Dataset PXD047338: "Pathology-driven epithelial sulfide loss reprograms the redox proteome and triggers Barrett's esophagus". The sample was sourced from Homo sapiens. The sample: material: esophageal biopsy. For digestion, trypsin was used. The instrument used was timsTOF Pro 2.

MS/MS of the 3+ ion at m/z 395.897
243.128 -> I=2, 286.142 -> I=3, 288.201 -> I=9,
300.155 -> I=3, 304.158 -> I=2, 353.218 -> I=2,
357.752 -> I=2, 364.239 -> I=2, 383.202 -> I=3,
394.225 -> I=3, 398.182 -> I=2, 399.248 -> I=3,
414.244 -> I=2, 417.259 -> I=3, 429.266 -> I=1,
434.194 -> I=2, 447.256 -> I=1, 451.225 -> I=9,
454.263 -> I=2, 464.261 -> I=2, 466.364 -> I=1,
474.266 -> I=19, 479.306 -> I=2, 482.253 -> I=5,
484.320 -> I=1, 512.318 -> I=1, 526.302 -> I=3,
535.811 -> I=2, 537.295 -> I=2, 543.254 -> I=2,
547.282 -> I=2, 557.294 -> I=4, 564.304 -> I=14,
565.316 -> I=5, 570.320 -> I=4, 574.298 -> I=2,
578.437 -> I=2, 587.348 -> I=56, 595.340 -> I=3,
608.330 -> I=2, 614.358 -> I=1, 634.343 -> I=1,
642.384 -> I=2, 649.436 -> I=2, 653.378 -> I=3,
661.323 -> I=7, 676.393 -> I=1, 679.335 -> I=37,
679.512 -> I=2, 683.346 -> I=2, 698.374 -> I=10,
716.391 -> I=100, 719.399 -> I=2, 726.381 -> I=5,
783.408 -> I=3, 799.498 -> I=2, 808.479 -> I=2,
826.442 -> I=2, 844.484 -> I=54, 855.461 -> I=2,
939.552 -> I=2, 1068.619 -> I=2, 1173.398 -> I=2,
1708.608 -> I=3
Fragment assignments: y2 +LR (288.201); y4 +GE (474.266); y5 +L (587.348); y6 +E (716.391); y7 +K (844.484); y5-NH3 (570.320); y6-H2O (698.374); y8-H2O (939.552); int. ELG (300.155)
Best hit: VEIKELGELR (prob. 99%)
PTMs: none
Elemental formula: C52H92N14O17
Explained intensity: 59%
Source protein: Tumor-associated calcium signal transducer 2 (TACSTD2, P09758)
Position in protein: 309-318
Protein's organism: Homo sapiens
Observed mass: 1184.669 Da
Order taken from the database: V1-I3, G7-E8, L9-R10